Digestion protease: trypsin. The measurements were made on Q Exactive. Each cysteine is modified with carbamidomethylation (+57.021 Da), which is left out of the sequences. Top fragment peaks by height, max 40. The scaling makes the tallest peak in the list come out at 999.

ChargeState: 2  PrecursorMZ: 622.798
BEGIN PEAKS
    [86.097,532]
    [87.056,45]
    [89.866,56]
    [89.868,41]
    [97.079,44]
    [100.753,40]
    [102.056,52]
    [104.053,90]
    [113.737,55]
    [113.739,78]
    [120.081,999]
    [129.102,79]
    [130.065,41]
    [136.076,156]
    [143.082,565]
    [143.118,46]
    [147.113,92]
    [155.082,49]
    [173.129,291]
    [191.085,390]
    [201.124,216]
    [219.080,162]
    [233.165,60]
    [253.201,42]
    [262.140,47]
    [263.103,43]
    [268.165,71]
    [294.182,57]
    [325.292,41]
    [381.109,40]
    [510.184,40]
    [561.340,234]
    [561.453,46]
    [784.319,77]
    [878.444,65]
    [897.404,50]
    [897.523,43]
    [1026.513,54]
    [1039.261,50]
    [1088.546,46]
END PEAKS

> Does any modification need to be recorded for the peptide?
Negative.

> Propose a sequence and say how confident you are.
SLFIFDEMDK
Posterior probability: 85%
Alternative assignments: something else (15%)

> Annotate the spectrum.
147.113 = y1+ | 262.140 = y2+ | 784.319 = y6+ | 897.404 = y7+ | 201.124 = b2+ | 129.102 = y1-H2O+ | 173.129 = a2+ | 263.103 = internal-FD | 86.097 = immonium L/I | 102.056 = immonium E | 104.053 = immonium M | 120.081 = immonium F

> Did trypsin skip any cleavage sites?
No missed cleavages.

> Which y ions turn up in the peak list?
y1, y2, y6 and y7.

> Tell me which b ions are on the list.
b2.